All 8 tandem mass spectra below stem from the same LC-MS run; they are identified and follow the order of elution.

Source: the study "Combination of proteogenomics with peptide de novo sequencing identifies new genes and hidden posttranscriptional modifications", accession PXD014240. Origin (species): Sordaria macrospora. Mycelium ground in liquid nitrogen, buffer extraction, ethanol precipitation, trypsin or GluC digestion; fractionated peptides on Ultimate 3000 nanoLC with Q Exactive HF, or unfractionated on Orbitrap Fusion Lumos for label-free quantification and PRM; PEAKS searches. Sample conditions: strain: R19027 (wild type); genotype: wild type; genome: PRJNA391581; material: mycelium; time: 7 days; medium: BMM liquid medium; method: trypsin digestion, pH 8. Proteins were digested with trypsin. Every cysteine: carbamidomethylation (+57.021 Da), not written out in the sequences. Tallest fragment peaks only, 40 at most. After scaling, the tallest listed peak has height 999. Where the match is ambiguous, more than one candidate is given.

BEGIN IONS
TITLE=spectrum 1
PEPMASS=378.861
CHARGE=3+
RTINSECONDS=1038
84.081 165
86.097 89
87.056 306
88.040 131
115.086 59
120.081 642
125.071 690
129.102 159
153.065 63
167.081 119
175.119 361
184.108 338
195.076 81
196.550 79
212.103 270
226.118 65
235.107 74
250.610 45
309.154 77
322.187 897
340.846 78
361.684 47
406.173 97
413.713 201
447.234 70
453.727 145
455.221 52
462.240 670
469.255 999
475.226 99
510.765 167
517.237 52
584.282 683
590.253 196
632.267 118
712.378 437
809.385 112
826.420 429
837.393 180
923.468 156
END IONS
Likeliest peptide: NPPNKDFFR 99%
Fragment ions: y3 469.255, y2 322.187, y4 584.282, y7²⁺ 462.240, imm F 120.081, y5 712.378, y6 826.420, y1 175.119, a2 184.108, a1 87.056, b2 212.103, y6²⁺ 413.713, y8²⁺ 510.765, imm K-NH3 84.081, y7 923.468, y7-NH3²⁺ 453.727, imm D 88.040, b4-NH3 406.173, b2-NH3 195.076, y8³⁺ 340.846, b3 309.154, PNKD internal 455.221

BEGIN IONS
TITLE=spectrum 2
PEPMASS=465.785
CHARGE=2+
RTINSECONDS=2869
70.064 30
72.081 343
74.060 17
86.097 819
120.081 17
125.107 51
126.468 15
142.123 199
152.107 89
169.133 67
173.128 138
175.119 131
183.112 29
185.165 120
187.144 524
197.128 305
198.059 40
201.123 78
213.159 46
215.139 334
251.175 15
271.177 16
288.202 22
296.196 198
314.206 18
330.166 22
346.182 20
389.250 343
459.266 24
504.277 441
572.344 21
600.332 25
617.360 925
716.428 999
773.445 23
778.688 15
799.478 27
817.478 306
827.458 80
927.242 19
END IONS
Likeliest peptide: LTVLDTIR 99%
Fragment ions: y6 716.428, y5 617.360, imm L/I 86.097, a2 187.144, y4 504.277, imm V 72.081, y3 389.250, b2 215.139, y7 817.478, b2-H2O 197.128, b3-H2O 296.196, TV-CO internal 173.128, y1 175.119, VL-CO internal 185.165, TV internal 201.123, VL internal 213.159, TV-H2O internal 183.112, y5-NH3 600.332, LDT internal 330.166, y2 288.202, b3 314.206, imm T 74.060, y2-NH3 271.177

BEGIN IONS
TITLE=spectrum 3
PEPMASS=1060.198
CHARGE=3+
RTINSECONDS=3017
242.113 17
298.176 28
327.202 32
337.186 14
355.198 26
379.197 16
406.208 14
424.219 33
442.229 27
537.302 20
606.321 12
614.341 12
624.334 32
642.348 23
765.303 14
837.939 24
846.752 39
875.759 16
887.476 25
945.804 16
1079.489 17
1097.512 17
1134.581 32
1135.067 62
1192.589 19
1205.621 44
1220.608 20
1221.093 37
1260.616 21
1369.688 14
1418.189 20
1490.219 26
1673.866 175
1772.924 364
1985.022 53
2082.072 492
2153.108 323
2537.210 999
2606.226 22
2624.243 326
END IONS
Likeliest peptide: SISGPISPGDDAPPDVPNTRPPAASPAPSSAPR 90%
Fragment ions: y26 2537.210, y21 2082.072, y18 1772.924, y27 2624.243, y22 2153.108, y17 1673.866, y20 1985.022, y13 1205.621, b5-H2O 424.219, b7-H2O 624.334, y23²⁺ 1134.581, PIS internal 298.176, b5 442.229, ISGP internal 355.198, b7 642.348, y27-H2O 2606.226, y26-NH3²⁺ 1260.616, b6-H2O 537.302, y25²⁺ 1220.608, b12 1097.512, SGP internal 242.113, b12-H2O 1079.489, PPAA internal 337.186

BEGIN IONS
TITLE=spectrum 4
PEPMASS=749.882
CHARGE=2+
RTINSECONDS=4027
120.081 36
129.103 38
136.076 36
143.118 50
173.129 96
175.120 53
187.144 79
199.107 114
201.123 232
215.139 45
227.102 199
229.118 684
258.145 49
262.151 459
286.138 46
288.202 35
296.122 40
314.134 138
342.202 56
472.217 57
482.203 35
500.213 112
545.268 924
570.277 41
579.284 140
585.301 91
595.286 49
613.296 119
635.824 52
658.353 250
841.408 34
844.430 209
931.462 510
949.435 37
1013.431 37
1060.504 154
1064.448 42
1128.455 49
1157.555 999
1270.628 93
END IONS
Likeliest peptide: VELPESWIPADSR 99%
Fragment ions: y10 1157.555, y5 545.268, b2 229.118, y8 931.462, y2 262.151, y6 658.353, a2 201.123, y7 844.430, PE internal 227.102, y9 1060.504, y10²⁺ 579.284, PES internal 314.134, PESWI internal 613.296, PE-CO internal 199.107, PESW internal 500.213, b3 342.202, y1 175.120, y11²⁺ 635.824, y10-H2O²⁺ 570.277, PES-H2O internal 296.122, b7 841.408

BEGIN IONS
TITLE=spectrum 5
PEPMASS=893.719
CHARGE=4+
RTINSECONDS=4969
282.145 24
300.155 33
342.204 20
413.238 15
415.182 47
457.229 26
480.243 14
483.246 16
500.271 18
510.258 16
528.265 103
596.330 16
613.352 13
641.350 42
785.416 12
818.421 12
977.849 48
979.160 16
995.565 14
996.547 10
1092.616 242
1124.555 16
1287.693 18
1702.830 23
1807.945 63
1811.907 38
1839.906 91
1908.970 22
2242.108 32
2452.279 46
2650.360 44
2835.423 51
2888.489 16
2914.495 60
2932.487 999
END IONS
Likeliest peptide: DLLDALPPSPTPITTMTPLSSHGHPPIQALNPSR 90%
Fragment ions: y10 1092.616, b5 528.265, y17 1807.945, y28-NH3 2914.495, y28³⁺ 977.849, y23 2452.279, y25 2650.360, b6 641.350, LDA internal 300.155, y21 2242.108, b4 457.229, PPS internal 282.145, y18 1908.970, b3 342.204, a5 500.271, b5-H2O 510.258, LLDA internal 413.238, y9 995.565, PPSPT internal 480.243, a6 613.352, y7 785.416

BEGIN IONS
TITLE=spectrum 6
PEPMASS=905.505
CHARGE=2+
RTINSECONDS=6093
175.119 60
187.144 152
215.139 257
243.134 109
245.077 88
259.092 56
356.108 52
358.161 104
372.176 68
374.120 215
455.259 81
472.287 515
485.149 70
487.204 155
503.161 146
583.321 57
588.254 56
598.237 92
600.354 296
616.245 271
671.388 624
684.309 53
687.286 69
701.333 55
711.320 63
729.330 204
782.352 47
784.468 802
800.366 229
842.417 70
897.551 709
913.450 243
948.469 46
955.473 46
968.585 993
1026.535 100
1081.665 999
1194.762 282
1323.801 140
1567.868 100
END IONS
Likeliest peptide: IEDEEILAILAQPLSR 99%
Fragment ions: y10 1081.665, y9 968.585, y7 784.468, y8 897.551, y6 671.388, y4 472.287, y11 1194.762, b5 616.245, a2 215.139, b8 913.450, EDE internal 374.120, b6 729.330, b4 487.204, EDEE internal 503.161, y12 1323.801, b2 243.134, b3 358.161, y14 1567.868, b9 1026.535, b5-H2O 598.237, ED internal 245.077, y4-NH3 455.259, b7 842.417, EEI internal 372.176, b6-H2O 711.320, y1 175.119, y5-NH3 583.321, EE internal 259.092, a5 588.254, a6 701.333, EDE-H2O internal 356.108

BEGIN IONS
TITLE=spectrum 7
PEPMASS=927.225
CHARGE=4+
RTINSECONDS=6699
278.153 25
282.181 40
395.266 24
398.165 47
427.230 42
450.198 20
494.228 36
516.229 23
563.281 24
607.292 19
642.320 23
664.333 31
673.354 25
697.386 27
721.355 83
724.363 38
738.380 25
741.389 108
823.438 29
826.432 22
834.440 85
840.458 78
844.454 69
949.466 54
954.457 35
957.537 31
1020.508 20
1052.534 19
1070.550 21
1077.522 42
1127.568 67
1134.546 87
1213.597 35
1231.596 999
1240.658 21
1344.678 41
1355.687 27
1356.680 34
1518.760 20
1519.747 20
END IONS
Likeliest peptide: AAQGVTNVVTEGIDYPALLSTNFLPGGADLGGISEMK 99%
Fragment ions: y13 1231.596, b8 741.389, y12 1134.546, y8 834.440, y7 721.355, b9 840.458, b12 1127.568, y9 949.466, PGGAD internal 398.165, y11 1077.522, b5 427.230, y14 1344.678, PAL internal 282.181, b8-NH3 724.363, y4 494.228, y13-H2O 1213.597, b14 13C 1356.680, y6 664.333, b9-NH3 823.438, b14 1355.687, y2 278.153, PALL internal 395.266, b7 642.320, b11 1070.550, b13 1240.658, y10 1020.508, STNF internal 450.198, y13-H2O²⁺ 607.292, b11-H2O 1052.534

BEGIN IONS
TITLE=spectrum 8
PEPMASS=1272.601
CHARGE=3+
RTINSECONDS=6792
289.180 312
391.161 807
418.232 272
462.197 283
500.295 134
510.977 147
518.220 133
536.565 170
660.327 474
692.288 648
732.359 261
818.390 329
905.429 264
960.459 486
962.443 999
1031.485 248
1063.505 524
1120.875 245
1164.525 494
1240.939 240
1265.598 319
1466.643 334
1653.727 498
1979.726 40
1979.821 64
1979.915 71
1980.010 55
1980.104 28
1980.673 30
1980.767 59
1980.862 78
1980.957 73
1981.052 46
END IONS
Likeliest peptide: DQFAETPGYTAEILDAIASGLGENSTTTGSSANQEAAK 90%
Fragment ions: y10 962.443, b3 391.161, b6 692.288, y11 1063.505, y6 660.327, y15 1466.643, y8 818.390, y13 1265.598, b4 462.197, y4 418.232, y9 905.429